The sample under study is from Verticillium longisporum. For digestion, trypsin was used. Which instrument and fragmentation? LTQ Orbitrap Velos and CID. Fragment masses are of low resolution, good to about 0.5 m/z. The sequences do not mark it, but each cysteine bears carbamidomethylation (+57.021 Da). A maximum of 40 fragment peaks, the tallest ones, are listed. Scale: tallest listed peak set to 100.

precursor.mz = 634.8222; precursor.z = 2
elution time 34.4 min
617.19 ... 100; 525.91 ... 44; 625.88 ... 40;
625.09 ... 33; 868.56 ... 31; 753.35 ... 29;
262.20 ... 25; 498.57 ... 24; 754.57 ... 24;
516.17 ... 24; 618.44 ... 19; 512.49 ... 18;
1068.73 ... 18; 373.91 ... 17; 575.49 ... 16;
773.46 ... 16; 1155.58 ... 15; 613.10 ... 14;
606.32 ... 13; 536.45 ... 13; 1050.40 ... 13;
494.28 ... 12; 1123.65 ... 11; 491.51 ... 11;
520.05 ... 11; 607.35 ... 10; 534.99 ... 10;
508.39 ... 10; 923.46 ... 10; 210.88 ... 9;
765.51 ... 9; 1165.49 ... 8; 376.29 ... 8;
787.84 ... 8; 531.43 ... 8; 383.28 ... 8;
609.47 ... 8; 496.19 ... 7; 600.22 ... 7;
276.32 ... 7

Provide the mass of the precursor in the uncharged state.
1267.630 Da, which is the difference m/z − 1.00728 multiplied by 2.

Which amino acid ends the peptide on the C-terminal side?
Lysine [K].

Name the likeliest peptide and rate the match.
LSSLDGASYLDK
Assignment confidence: almost certain

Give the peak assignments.
525.91 y10-H2O^2; 625.88 prec-H2O^2; 868.56 y8; 753.35 y7; 262.20 y2; 516.17 b5; 1068.73 y10; 1155.58 y11; 491.51 y9^2; 534.99 y10^2; 383.28 b4-H2O